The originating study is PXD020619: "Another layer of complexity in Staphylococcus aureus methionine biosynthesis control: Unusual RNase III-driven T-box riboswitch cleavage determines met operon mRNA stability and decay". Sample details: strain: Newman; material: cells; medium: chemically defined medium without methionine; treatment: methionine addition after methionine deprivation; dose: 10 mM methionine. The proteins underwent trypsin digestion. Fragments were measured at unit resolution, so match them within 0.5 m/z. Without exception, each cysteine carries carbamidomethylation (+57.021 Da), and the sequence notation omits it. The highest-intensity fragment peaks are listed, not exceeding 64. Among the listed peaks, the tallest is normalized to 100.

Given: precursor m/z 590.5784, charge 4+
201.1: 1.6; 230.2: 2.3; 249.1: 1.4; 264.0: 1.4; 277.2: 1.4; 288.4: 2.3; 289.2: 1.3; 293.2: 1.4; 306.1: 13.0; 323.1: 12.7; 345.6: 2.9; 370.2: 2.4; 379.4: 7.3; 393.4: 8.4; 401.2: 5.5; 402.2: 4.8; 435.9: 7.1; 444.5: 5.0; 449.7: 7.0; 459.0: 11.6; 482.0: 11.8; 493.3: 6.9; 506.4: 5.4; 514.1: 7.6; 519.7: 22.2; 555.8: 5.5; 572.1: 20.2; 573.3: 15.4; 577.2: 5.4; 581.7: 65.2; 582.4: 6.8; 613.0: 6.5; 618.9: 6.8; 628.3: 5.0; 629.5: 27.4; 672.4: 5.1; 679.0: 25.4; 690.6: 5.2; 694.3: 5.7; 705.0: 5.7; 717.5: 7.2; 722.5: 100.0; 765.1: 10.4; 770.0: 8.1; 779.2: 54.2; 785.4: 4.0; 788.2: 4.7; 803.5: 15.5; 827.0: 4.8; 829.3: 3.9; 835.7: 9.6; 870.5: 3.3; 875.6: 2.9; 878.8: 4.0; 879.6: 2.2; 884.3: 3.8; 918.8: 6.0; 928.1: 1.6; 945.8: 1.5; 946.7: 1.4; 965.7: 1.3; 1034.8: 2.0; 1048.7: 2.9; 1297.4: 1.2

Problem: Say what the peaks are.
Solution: y9++ = 572.1, y10++ = 629.5, y11++ = 679.0, y12++ = 722.5, y12+++ = 482.0, y13++ = 779.2, y13+++ = 519.7, y14++ = 835.7, b2 = 230.2, b4 = 506.4, b6 = 690.6, b7 = 803.5, b8++ = 459.0, y13-H2O++ = 770.0, b6-H2O = 672.4, b7-H2O = 785.4, b7-H2O++ = 393.4

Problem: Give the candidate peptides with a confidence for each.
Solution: {"TKLYPSLLSVDFLDLQHELK": "confident"}

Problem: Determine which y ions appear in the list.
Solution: y9, y10, y11, y12, y13 and y14.

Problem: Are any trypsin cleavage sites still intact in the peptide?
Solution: Missed sites: 1, after K2.